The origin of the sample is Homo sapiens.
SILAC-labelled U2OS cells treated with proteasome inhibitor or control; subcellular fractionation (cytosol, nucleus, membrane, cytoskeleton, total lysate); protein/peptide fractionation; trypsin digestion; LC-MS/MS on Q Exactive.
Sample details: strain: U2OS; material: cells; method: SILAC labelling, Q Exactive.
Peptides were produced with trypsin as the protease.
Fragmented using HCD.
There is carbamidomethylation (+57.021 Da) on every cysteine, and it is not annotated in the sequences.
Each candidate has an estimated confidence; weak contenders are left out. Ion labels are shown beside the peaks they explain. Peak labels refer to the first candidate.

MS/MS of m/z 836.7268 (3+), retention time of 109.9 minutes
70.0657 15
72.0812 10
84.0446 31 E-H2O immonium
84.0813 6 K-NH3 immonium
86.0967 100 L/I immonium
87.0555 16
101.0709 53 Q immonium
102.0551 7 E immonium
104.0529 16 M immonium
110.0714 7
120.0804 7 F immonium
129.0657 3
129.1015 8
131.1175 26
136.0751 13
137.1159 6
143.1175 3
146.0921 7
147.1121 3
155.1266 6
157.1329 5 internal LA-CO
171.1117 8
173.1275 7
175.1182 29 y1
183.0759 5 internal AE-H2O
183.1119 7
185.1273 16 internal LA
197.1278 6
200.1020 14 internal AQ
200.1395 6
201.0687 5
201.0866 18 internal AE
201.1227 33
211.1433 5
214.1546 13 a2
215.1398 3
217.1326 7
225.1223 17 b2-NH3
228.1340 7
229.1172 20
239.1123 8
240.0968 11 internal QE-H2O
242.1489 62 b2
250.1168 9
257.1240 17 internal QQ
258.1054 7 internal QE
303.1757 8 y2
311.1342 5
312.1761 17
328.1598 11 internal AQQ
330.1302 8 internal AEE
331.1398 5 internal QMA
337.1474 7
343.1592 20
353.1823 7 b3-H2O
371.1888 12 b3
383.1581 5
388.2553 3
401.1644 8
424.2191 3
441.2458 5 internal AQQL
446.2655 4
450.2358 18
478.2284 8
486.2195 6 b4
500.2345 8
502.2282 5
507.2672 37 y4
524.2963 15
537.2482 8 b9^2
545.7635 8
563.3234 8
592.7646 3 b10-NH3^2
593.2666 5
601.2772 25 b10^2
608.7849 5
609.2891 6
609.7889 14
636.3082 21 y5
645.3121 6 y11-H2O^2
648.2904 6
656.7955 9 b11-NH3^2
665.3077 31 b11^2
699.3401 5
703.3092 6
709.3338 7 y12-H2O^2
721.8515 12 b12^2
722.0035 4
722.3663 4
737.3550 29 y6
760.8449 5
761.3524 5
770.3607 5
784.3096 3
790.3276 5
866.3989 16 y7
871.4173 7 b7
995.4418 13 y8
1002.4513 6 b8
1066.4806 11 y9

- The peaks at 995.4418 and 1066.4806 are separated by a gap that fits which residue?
  Peak-to-peak difference 71.0388; matches alanine (A), residue mass 71.0371.

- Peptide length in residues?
  Residue count: 21.

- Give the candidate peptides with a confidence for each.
  * LQEDKEQMAQQLAEETQ[Deamidated]GFQR 0.99

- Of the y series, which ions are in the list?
  y1, y2, y4, y5, y6, y7, y8 and y9.

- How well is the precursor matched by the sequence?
  A theoretical m/z of 836.7272 puts the error at -0.5 ppm.

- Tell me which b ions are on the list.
  b2, b3, b4, b7, b8, b9, b10, b11 and b12.

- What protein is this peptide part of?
  Plectin (PLEC, Q15149), residues 2483 to 2503.